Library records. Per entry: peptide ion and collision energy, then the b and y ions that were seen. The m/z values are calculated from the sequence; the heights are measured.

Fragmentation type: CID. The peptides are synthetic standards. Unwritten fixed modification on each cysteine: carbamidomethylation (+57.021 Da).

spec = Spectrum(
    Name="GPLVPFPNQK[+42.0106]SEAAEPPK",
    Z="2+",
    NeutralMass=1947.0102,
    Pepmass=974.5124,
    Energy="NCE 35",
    peakList=[(341.218,100,"y3"),(367.234,60,"b4"),(470.261,10,"y4"),(541.298,20,"y5"),(611.355,70,"b6"),(612.335,30,"y6"),(620.812,10,"y11++"),(669.338,240,"y12++"),(739.886,10,"b14++"),(741.378,20,"y7"),(742.873,40,"y13++"),(791.399,999,"y14++"),(804.407,20,"b15++"),(822.451,10,"b8"),(828.410,40,"y8"),(840.933,180,"y15++"),(897.475,10,"y16++"),(901.460,20,"b17++"),(946.002,40,"y17++"),(950.509,20,"b9"),(998.515,30,"y9"),(1120.615,20,"b10"),(1126.574,20,"y10"),(1240.617,20,"y11"),(1336.690,20,"b12"),(1337.670,250,"y12"),(1478.764,10,"b14"),(1484.738,30,"y13"),(1581.791,839,"y14"),(1607.806,180,"b15")]
)

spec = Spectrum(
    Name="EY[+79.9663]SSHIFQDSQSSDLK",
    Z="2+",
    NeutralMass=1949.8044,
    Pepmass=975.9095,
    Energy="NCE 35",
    peakList=[(373.080,10,"b2"),(375.224,40,"y3"),(460.112,20,"b3"),(462.256,40,"y4"),(549.288,100,"y5"),(577.770,10,"y10++"),(594.224,10,"b9++"),(634.312,10,"y11++"),(637.740,20,"b10++"),(677.346,50,"y6"),(684.203,120,"b5"),(702.841,120,"y12++"),(745.285,30,"b12++"),(746.357,120,"y13++"),(764.378,500,"y7"),(788.801,30,"b13++"),(789.873,140,"y14++"),(797.287,350,"b6"),(846.315,60,"b14++"),(879.405,300,"y8"),(902.857,190,"b15++"),(911.388,200,"y15++"),(944.355,210,"b7"),(1007.464,180,"y9"),(1072.414,120,"b8"),(1154.532,999,"y10"),(1187.441,250,"b9"),(1267.616,270,"y11"),(1274.473,30,"b10"),(1402.531,40,"b11"),(1404.675,120,"y12"),(1489.563,20,"b12"),(1491.707,20,"y13"),(1576.595,10,"b13"),(1691.622,200,"b14"),(1804.706,60,"b15")]
)

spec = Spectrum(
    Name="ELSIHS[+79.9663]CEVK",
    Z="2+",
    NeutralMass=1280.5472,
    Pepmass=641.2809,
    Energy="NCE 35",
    peakList=[(243.134,60,"b2"),(246.181,490,"y2"),(330.166,80,"b3"),(351.630,30,"y5++"),(374.157,100,"b6++"),(375.224,50,"y3"),(420.160,440,"y6++"),(443.250,50,"b4"),(454.173,40,"b7++"),(476.702,180,"y7++"),(518.694,120,"b8++"),(520.218,999,"y8++"),(535.254,410,"y4"),(568.228,210,"b9++"),(576.760,579,"y9++"),(580.309,230,"b5"),(702.253,699,"y5"),(747.307,40,"b6"),(839.312,519,"y6"),(907.338,50,"b7"),(952.396,80,"y7"),(1036.380,210,"b8"),(1039.428,200,"y8"),(1135.449,330,"b9"),(1152.512,20,"y9")]
)

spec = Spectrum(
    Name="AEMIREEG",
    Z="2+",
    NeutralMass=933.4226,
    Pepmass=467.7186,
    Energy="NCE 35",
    peakList=[(201.087,490,"b2"),(205.082,20,"y2"),(332.127,170,"b3"),(334.124,30,"y3"),(365.681,10,"b6++"),(367.679,280,"y6++"),(430.203,629,"b7++"),(432.200,40,"y7++"),(445.212,170,"b4"),(490.226,310,"y4"),(601.313,80,"b5"),(603.310,340,"y5"),(730.355,60,"b6"),(734.350,999,"y6")]
)

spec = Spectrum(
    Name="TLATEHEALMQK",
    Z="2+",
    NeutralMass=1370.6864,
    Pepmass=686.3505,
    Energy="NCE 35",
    peakList=[(215.139,60,"b2"),(275.171,50,"y2"),(286.176,40,"b3"),(387.224,30,"b4"),(406.212,180,"y3"),(427.206,20,"b8++"),(428.721,60,"y7++"),(483.748,10,"b9++"),(493.242,30,"y8++"),(516.266,40,"b5"),(519.296,120,"y4"),(543.766,300,"y9++"),(579.285,999,"y10++"),(590.333,180,"y5"),(613.298,20,"b11++"),(635.827,100,"y11++"),(653.325,130,"b6"),(719.376,190,"y6"),(782.368,120,"b7"),(853.405,150,"b8"),(856.435,430,"y7"),(966.489,300,"b9"),(985.477,190,"y8"),(1086.525,220,"y9"),(1097.530,220,"b10"),(1157.562,290,"y10"),(1225.588,160,"b11")]
)

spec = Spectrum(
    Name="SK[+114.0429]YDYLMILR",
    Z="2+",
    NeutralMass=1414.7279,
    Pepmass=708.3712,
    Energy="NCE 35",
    peakList=[(288.203,90,"y2"),(330.177,230,"b2"),(401.287,180,"y3"),(462.255,90,"y7++"),(493.241,250,"b3"),(508.231,20,"b7++"),(532.328,230,"y4"),(543.786,40,"y8++"),(564.773,90,"b8++"),(608.267,70,"b4"),(621.315,110,"b9++"),(645.412,260,"y5"),(664.855,340,"y9++"),(771.331,70,"b5"),(808.475,180,"y6"),(884.415,120,"b6"),(923.502,290,"y7"),(1015.455,120,"b7"),(1086.565,999,"y8"),(1128.539,140,"b8"),(1241.623,60,"b9")]
)

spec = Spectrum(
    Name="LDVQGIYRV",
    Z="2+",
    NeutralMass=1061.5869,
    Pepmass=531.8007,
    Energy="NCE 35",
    peakList=[(229.118,100,"b2"),(274.187,100,"y2"),(328.187,140,"b3"),(368.211,30,"y6++"),(417.745,340,"y7++"),(437.251,320,"y3"),(456.245,260,"b4"),(473.261,999,"b8++"),(513.267,50,"b5"),(550.335,70,"y4"),(607.356,559,"y5"),(626.351,150,"b6"),(735.415,260,"y6"),(789.414,40,"b7"),(834.483,100,"y7"),(945.515,40,"b8"),(949.510,30,"y8")]
)

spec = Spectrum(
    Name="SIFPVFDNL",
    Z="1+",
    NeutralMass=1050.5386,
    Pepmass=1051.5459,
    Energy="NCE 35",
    peakList=[(445.245,20,"b4"),(508.240,170,"y4"),(544.313,40,"b5"),(607.309,30,"y5"),(691.381,180,"b6"),(704.361,999,"y6"),(806.408,40,"b7"),(851.430,589,"y7"),(920.451,500,"b8"),(964.514,10,"y8")]
)